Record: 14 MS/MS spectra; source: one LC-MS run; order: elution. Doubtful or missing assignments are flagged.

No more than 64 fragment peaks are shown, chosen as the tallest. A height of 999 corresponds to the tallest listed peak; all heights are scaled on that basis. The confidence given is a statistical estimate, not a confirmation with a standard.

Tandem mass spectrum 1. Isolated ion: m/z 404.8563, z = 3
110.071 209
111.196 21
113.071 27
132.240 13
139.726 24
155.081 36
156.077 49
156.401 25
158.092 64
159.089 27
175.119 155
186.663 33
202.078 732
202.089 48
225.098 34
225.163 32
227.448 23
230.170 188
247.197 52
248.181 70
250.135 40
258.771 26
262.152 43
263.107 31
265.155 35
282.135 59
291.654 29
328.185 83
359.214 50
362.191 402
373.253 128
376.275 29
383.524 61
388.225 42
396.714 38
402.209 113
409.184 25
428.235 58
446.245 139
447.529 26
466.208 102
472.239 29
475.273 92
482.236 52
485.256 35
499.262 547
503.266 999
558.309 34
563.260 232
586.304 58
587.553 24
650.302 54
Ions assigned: 503.266: b3, 499.262: y5-CH4SO, 563.260: y5, 230.170: tag ion, 175.119: y1, 446.245: b2, 402.209: y4-CH4SO, 466.208: y4, 475.273: a3, 158.092: y1-NH3, 383.524: p-CH4SO(3+), 282.135: y5(2+), 586.304: b4-CH4SO, 428.235: b2-H2O, 650.302: b4, 359.214: b1, 262.152: y2, 250.135: y5-CH4SO(2+), 485.256: b3-H2O, 409.184: y3
Peptide: [+229.1629]-ESGM[+15.9949]PGM[+15.9949]SR
Certainty: 99%

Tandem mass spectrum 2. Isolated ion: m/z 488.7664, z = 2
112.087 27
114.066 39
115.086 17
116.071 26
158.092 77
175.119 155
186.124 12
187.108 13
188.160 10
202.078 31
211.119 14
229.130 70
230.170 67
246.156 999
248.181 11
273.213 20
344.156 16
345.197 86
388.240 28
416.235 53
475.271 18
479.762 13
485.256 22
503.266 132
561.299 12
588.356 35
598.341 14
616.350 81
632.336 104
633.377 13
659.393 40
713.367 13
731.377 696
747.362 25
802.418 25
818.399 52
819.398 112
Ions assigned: 246.156: y2, 731.377: b5, 175.119: y1, 503.266: b3, 632.336: y6, 345.197: b1, 616.350: b4, 158.092: y1-NH3, 229.130: y2-NH3, 230.170: tag ion, 416.235: b2, 588.356: a4, 388.240: a2, 112.087: imm. R-NH3, 802.418: b6, 485.256: b3-H2O, 475.271: a3, 344.156: y3-NH3, 598.341: b4-H2O, 713.367: b5-H2O, 479.762: p-H2O(2+), 561.299: y5
Peptide: [+229.1629]-DASLDAR
Certainty: 90%

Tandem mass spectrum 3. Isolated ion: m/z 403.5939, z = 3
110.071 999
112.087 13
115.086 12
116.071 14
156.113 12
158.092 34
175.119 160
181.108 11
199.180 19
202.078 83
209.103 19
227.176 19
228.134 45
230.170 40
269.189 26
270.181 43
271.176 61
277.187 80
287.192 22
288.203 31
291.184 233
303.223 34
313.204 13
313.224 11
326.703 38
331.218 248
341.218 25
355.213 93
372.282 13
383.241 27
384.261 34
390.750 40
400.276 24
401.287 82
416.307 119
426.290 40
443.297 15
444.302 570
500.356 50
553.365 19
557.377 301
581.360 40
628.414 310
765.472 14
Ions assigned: 110.071: imm. H, 444.302: b2, 628.414: y5, 331.218: b1, 291.184: b3(2+), 175.119: y1, 416.307: a2, 401.287: y3, 271.176: y2-NH3, 228.134: int(NL), 230.170: tag ion, 426.290: b2-H2O, 581.360: b3, 158.092: y1-NH3, 384.261: y3-NH3, 303.223: a1, 288.203: y2, 383.241: y6(2+), 341.218: int(NLL), 199.180: int(LL-CO), 553.365: a3, 227.176: int(LL), 765.472: y6, 112.087: imm. R-NH3
Peptide: [+229.1629]-TIHNLLIR
Certainty: 70%

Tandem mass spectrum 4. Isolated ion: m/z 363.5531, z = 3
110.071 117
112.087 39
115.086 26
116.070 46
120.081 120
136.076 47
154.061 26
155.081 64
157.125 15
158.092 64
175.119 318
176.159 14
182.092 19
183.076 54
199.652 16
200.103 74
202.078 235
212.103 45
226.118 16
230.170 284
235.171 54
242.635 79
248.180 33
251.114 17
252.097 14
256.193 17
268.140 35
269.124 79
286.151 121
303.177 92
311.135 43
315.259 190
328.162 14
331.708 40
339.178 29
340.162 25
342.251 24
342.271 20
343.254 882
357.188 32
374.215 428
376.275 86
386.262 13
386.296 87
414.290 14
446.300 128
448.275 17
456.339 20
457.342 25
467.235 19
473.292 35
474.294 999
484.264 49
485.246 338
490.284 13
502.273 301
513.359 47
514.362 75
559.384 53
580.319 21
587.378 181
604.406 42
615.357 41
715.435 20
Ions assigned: 474.294: b2, 343.254: b1, 374.215: y3, 485.246: y4-NH3, 175.119: y1, 502.273: y4, 230.170: tag ion, 315.259: a1, 587.378: b3, 446.300: a2, 286.151: y2-NH3, 303.177: y2, 200.103: int(QA), 158.092: y1-NH3, 559.384: a3, 484.264: y4-H2O, 615.357: y5, 112.087: imm. R-NH3, 357.188: y3-NH3, 715.435: b4, 328.162: int(QAQ)
Peptide: [+229.1629]-LMIQAQR
Certainty: 95%

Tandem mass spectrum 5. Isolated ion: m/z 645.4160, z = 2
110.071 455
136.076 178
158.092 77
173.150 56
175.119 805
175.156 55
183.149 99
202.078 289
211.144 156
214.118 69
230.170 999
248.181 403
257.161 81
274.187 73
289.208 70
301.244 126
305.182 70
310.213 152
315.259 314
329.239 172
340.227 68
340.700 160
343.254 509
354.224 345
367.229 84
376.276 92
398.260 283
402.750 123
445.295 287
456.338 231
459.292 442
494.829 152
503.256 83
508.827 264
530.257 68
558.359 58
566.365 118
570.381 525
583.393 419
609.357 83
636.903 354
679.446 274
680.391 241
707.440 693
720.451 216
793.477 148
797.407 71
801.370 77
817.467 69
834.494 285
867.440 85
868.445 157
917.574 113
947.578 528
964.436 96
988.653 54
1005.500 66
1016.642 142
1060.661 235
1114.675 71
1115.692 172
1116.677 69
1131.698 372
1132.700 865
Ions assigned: 230.170: tag ion, 175.119: y1, 707.440: b4, 947.578: y8, 570.381: b3, 343.254: b1, 110.071: imm. H, 459.292: b6(2+), 583.393: y5, 636.903: p-NH3(2+), 354.224: b4(2+), 315.259: a1, 834.494: y7, 679.446: a4, 508.827: b7(2+), 456.338: b2, 720.451: y6, 211.144: int(PL), 310.213: int(PLV), 1016.642: b7, 402.750: b5(2+), 566.365: y5-NH3, 917.574: b6, 183.149: int(PL-CO), 257.161: y2-NH3, 158.092: y1-NH3, 274.187: y2, 817.467: y7-NH3, 558.359: b8(2+), 988.653: a7
Peptide: [+229.1629]-LLNHPLVVR
Certainty: 98%

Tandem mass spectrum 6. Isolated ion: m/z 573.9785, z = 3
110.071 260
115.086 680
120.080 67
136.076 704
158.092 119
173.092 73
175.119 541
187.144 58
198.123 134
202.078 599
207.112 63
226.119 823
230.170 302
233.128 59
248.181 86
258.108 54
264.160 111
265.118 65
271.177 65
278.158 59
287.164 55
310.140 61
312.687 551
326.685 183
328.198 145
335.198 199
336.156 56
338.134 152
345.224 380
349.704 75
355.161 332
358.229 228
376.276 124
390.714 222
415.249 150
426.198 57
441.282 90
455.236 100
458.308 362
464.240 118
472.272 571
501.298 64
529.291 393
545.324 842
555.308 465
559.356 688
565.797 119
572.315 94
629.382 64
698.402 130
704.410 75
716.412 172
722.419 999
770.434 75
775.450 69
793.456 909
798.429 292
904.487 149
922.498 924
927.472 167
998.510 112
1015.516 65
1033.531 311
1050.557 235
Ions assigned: 722.419: y6, 922.498: y8, 793.456: y7, 226.119: int(PQ), 136.076: imm. Y, 559.356: y5, 472.272: b3, 175.119: y1, 555.308: b4-H2O, 345.224: y3, 458.308: y4, 355.161: int(PQE), 1033.531: y9-NH3, 230.170: tag ion, 798.429: b6, 1050.557: y9, 358.229: b1, 927.472: b7, 415.249: b2, 904.487: y8-H2O, 328.198: y3-NH3, 198.123: int(PQ-CO), 565.797: y10-NH3(2+), 158.092: y1-NH3, 998.510: b8, 441.282: y4-NH3, 704.410: y6-H2O, 770.434: a6, 775.450: y7-H2O, 265.118: int(YT), 271.177: y2-NH3, 426.198: int(PQEA), 336.156: int(AYT), 258.108: int(QE)
Peptide: [+229.1629]-QGGTPQEAYTLGLR
Certainty: 99%

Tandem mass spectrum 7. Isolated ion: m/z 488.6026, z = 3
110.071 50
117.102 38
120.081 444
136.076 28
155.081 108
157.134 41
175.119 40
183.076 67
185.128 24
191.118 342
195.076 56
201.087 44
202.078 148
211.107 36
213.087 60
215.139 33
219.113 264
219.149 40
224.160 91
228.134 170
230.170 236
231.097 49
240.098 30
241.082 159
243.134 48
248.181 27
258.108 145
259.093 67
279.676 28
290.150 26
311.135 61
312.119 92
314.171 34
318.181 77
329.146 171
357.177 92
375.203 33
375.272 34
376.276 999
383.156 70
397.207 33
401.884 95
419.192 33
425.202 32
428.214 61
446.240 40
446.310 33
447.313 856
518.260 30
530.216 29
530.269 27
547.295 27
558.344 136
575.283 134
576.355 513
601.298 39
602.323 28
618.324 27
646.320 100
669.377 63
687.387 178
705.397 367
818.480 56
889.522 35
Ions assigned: -
Peptide: none found

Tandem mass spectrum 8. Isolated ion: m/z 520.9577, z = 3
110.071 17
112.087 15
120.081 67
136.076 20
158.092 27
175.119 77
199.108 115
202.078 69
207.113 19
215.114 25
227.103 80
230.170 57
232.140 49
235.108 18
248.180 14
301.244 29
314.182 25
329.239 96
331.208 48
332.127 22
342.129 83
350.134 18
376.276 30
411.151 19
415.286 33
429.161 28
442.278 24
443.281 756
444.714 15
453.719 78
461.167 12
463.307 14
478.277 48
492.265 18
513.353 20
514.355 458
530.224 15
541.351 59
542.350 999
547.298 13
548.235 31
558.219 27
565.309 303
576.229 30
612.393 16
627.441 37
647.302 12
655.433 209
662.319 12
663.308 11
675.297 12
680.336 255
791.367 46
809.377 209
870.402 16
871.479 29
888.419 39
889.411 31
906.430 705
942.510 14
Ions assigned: 542.350: b3, 443.281: b2, 906.430: y8, 514.355: a3, 565.309: y5, 680.336: y6, 655.433: b4, 809.377: y7, 199.108: int(PE-CO), 329.239: b1, 342.129: int(PED), 227.103: int(PE), 453.719: y8(2+), 175.119: y1, 120.081: imm. F, 230.170: tag ion, 232.140: y2, 478.277: y4, 331.208: y3, 791.367: y7-H2O, 888.419: y8-H2O, 627.441: a4, 415.286: a2, 889.411: y8-NH3, 576.229: int(PEDSF), 301.244: a1, 429.161: int(PEDS), 158.092: y1-NH3, 215.114: y2-NH3, 314.182: y3-NH3, 207.113: int(SF-CO), 235.108: int(SF), 350.134: int(DSF), 112.087: imm. R-NH3, 444.714: y8-H2O(2+), 547.298: y5-H2O, 662.319: y6-H2O, 675.297: int(PEDSFV), 663.308: y6-NH3
Peptide: [+229.1629]-VNVLPEDSFVGR
Certainty: 99%

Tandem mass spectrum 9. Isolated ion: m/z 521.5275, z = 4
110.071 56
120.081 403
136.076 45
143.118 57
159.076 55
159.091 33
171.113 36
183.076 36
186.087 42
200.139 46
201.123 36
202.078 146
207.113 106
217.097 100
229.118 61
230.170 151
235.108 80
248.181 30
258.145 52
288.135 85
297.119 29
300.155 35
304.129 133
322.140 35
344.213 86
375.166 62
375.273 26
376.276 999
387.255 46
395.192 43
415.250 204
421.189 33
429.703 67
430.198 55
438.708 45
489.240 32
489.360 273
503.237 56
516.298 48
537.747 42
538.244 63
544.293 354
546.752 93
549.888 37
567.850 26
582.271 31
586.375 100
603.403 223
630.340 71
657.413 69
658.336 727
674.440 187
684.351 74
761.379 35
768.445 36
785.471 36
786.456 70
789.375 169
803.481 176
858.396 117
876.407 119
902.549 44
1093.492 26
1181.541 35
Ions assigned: 376.276: y1, 658.336: b4, 120.081: imm. F, 544.293: b3, 489.360: y2, 603.403: y3, 415.250: b2, 674.440: y4, 803.481: y5, 789.375: b5, 230.170: tag ion, 304.129: int(SFS-H2O), 876.407: b6, 858.396: b6-H2O, 207.113: int(SF-CO), 586.375: y3-NH3, 217.097: int(SF-H2O), 344.213: b1, 235.108: int(SF), 630.340: a4, 786.456: y5-NH3, 657.413: y4-NH3, 229.118: int(VE), 143.118: int(AV-CO), 159.076: int(SA), 258.145: int(SAV), 516.298: a3, 387.255: a2, 902.549: y6, 186.087: int(AN), 785.471: y5-H2O, 171.113: int(AV), 201.123: int(VE-CO), 322.140: int(SFS), 1181.541: b9, 300.155: int(AVE), 761.379: a5, 1093.492: b8-NH3
Peptide: [+229.1629]-NAENMSFSAVEANIK[+229.1629]
Certainty: 75%
Alternative assignments: [+229.1629]-NAENMSFASVEANIK[+229.1629], 25%

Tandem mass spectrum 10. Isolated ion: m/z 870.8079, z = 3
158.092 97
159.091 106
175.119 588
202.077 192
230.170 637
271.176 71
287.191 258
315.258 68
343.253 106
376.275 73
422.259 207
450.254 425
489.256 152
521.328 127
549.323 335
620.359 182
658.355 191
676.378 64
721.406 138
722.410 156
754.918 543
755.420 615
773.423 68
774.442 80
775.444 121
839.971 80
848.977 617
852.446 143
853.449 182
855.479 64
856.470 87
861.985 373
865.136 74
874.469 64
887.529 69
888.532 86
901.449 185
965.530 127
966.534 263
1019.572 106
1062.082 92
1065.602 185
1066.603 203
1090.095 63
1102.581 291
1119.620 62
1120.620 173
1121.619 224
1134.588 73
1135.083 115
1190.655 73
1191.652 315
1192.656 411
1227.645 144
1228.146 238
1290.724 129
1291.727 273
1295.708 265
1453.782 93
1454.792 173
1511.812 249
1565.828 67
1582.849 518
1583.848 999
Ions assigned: -
Peptide: no peptide assigned

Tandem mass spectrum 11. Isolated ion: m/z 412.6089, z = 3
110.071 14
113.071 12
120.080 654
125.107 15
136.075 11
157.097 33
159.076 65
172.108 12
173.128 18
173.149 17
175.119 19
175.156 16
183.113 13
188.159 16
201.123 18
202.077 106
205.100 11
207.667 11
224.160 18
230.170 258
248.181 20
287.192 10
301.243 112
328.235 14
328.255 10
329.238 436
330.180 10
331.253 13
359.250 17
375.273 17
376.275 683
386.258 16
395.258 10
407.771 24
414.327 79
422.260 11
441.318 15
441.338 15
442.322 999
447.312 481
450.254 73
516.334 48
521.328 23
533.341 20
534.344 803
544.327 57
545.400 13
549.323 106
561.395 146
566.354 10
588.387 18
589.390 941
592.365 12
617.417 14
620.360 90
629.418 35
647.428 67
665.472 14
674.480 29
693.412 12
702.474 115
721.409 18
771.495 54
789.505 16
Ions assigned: 442.322: b2, 589.390: b3, 534.344: y3, 376.275: y1, 120.080: imm. F, 447.312: y2, 329.238: b1, 230.170: tag ion, 561.395: a3, 702.474: b4, 301.243: a1, 414.327: a2, 647.428: y4, 159.076: int(SA), 771.495: b5-H2O, 516.334: y3-H2O, 629.418: y4-H2O, 674.480: a4, 173.128: int(LS-CO), 201.123: int(LS), 224.160: y2(2+), 359.250: y1-NH3, 789.505: b5, 183.113: int(LS-H2O)
Peptide: [+229.1629]-VIFLSAK[+229.1629]
Certainty: 45%
Alternative assignments: [+229.1629]-VLFLSAK[+229.1629], 45%

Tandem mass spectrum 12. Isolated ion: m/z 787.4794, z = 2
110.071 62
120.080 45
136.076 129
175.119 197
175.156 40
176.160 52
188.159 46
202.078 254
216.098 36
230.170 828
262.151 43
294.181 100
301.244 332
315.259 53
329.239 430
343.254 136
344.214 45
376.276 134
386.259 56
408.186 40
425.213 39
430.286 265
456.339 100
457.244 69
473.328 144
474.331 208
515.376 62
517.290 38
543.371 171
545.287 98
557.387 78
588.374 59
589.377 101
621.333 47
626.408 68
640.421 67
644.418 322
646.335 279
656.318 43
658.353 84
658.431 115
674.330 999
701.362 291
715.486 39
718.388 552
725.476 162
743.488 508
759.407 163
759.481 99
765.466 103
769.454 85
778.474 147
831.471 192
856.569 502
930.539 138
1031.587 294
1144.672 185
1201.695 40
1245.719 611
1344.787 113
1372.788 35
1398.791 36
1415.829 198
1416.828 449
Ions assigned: 230.170: tag ion, 1245.719: y11, 718.388: y6, 743.488: b5, 856.569: b6, 329.239: b1, 301.244: a1, 644.418: b4, 1031.587: y9, 701.362: y6-NH3, 430.286: b2, 175.119: y1, 831.471: y7, 1144.672: y10, 543.371: b3, 725.476: b5-H2O, 778.474: p-H2O(2+), 930.539: y8, 136.076: imm. Y, 294.181: int(PPV), 457.244: int(PPVY), 626.408: b4-H2O, 515.376: a3, 621.333: y5, 262.151: y2, 408.186: y3-NH3, 425.213: y3
Peptide: [+229.1629]-VTLTVIPPVYSR
Certainty: 99%

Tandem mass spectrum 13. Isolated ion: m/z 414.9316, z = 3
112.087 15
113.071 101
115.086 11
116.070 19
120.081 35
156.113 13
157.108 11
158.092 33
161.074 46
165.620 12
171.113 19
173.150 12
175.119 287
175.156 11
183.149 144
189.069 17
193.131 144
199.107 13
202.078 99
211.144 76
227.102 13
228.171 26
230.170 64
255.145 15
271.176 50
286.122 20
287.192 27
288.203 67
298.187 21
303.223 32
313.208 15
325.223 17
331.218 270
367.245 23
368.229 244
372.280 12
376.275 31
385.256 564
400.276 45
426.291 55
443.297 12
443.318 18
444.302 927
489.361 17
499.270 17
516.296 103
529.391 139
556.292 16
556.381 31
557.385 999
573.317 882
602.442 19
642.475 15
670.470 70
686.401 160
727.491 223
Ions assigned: 557.385: b3, 444.302: b2, 573.317: y5, 385.256: y3, 175.119: y1, 331.218: b1, 368.229: y3-NH3, 727.491: b5, 686.401: y6, 183.149: int(PI-CO), 193.131: y3(2+), 529.391: a3, 516.296: y4, 211.144: int(PI), 670.470: b4, 288.203: y2, 230.170: tag ion, 426.291: b2-H2O, 271.176: y2-NH3, 161.074: int(GM-CO), 158.092: y1-NH3, 303.223: a1, 367.245: y3-H2O, 286.122: int(GMP), 171.113: int(IG), 189.069: int(GM), 499.270: y4-NH3, 556.292: y5-NH3, 642.475: a4, 112.087: imm. R-NH3, 157.108: y1-H2O
Peptide: [+229.1629]-TLLIGMPIR
Certainty: 99%

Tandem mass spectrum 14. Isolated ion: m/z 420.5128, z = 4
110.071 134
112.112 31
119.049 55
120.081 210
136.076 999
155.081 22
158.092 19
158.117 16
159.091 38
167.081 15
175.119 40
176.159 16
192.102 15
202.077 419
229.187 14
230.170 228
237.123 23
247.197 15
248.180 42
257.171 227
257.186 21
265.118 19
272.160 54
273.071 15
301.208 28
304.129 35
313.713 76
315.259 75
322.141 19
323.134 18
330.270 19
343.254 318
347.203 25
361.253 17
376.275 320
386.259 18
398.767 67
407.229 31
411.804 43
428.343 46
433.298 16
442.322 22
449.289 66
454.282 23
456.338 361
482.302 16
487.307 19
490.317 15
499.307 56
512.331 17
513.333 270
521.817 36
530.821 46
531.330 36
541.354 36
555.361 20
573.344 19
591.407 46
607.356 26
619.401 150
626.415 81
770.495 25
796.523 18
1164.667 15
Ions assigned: 136.076: imm. Y, 456.338: b2, 376.275: y1, 343.254: b1, 513.333: y2, 230.170: tag ion, 257.171: y2(2+), 619.401: b3, 110.071: imm. H, 626.415: y3, 313.713: y3(2+), 315.259: a1, 398.767: y5(2+), 449.289: y6(2+), 272.160: int(TGL), 530.821: y7(2+), 591.407: a3, 428.343: a2, 521.817: y7-H2O(2+), 304.129: int(YTG-H2O), 237.123: int(YT-CO), 265.118: int(YT), 322.141: int(YTG), 796.523: y5
Peptide: [+229.1629]-LLYYTGLIHK[+229.1629]
Certainty: 98%

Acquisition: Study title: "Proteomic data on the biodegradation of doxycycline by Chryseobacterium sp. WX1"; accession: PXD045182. Sample source (organism): Chryseobacterium sp. P567. The sample: strain: WX1; material: cells; time: 24 h; medium: doxycycline degradation medium. Proteins were subjected to digestion with trypsin. Peptides were fragmented with HCD and the spectra were recorded on Orbitrap Exploris 480.